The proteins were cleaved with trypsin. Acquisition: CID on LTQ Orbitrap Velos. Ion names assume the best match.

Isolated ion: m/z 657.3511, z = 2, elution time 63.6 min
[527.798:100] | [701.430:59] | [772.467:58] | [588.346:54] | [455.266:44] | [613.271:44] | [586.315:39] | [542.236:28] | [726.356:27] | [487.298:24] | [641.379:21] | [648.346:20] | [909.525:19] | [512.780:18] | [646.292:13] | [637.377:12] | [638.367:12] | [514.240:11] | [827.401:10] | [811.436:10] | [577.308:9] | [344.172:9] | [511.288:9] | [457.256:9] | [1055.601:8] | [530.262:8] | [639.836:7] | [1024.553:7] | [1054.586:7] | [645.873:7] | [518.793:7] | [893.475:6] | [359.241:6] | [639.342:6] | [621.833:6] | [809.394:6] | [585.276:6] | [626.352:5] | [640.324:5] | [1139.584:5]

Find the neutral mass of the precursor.
Taking the proton mass 1.00728 off the m/z and then multiplying by 2 gives 1312.688 Da.

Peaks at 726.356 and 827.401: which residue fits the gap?
They sit 101.045 apart, and that matches threonine (T) (residue mass 101.048).

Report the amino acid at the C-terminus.
Arginine (R).

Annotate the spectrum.
359.241,y3
455.266,y9^2+
487.298,y5
512.780,y10^2+
514.240,a5
542.236,b5
577.308,y11-18^2+
585.276,a6
586.315,y11^2+
588.346,y6
613.271,b6
621.833,y12^2+
648.346,precursor-18^2+
701.430,y7
726.356,b7
772.467,y8
809.394,b8-18
827.401,b8
909.525,y9
1024.553,y10
1139.584,b12

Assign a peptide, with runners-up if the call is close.
AAFDHAITGALAR (secure)

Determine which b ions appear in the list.
b5, b6, b7, b8 and b12.